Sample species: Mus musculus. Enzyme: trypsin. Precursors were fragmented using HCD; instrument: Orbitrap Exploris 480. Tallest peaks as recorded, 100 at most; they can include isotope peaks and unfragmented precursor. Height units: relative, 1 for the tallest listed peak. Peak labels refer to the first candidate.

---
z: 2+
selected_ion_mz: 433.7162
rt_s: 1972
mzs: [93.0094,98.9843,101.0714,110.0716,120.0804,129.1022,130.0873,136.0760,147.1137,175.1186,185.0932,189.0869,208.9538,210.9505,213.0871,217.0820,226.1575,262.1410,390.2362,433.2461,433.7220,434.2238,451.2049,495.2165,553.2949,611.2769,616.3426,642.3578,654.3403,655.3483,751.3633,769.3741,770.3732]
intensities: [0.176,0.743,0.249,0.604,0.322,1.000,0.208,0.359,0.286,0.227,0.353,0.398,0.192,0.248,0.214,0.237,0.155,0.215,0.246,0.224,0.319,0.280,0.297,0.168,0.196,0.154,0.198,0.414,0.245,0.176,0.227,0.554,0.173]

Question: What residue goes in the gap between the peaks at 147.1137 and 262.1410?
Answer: The gap comes to 115.0273. The residue that fits is aspartate (D), residue mass 115.0269.

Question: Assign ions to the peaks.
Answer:
| m/z | ion |
|---|---|
| 129.1022 | y1-H2O |
| 130.0873 | y1-NH3 |
| 136.0760 | Y immonium |
| 147.1137 | y1 |
| 185.0932 | a2 |
| 213.0871 | b2 |
| 262.1410 | y2 |
| 390.2362 | y3 |
| 553.2949 | y4 |
| 654.3403 | y5 |
| 655.3483 | y5 13C |
| 751.3633 | y6-H2O |
| 769.3741 | y6 |
| 770.3732 | y6 13C |

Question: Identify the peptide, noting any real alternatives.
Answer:
#1 PDTYKDK (confident)

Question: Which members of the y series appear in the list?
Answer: y1, y2, y3, y4, y5 and y6.

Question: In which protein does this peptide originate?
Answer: Set1/Ash2 histone methyltransferase complex subunit ASH2 (Ash2l, Q91X20), residues 498 to 504.